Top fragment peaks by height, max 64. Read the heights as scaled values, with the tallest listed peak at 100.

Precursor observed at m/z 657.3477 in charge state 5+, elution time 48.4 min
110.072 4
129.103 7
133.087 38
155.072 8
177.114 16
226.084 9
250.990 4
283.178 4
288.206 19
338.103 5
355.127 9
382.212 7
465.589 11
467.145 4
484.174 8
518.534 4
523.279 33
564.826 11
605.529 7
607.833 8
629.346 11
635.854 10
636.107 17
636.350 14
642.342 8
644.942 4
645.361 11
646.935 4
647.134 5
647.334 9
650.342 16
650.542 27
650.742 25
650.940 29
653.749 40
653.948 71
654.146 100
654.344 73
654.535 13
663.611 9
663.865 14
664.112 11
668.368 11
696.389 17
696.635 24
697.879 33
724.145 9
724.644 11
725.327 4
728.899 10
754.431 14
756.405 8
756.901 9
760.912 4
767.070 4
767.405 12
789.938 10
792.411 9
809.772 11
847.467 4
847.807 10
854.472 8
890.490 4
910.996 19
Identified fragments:
* 288.206 = y2 +LR
* 564.826 = y9++
* 629.346 = y10++ +E
* 697.879 = y11++ +H
* 465.589 = y11+++
* 754.431 = y12++ +I
* 789.938 = y13++ +A
* 910.996 = y15++ +NQ
* 645.361 = y16+++ +L
* 767.070 = y19+++ +NNH
* 809.772 = y20+++ +K
* 847.467 = y21+++ +I
* 890.490 = y22+++ +E
* 226.084 = b2-NH3
* 355.127 = b3-NH3
* 484.174 = b4-NH3
* 653.749 = p-H2O^5
* 653.948 = p-NH3^5
* 110.072 = immonium H
* 654.146 = p-NH3^5 isotope
* 654.344 = p-NH3^5 2nd isotope
* 847.807 = y21+++ isotope
Assignment: QNEELEIKNNHLNQAIHEEREAIIELR, probable, 90%
PTMs: none; Molecular formula: C139H228N44O48; Theoretical neutral mass: 3281.6753 Da; Mass error: +8.2 ppm; From protein: RalA-binding protein 1 (RALBP1, Q15311); Residues: 562-588; Species: Homo sapiens; Neutral mass: 3281.702 Da; Residues the ladder does not order: Q1-L5, N9-H11, N13-Q14, E19-E25, L26-R27

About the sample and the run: Source species: Homo sapiens. The protease used was trypsin. Fragmentation by HCD.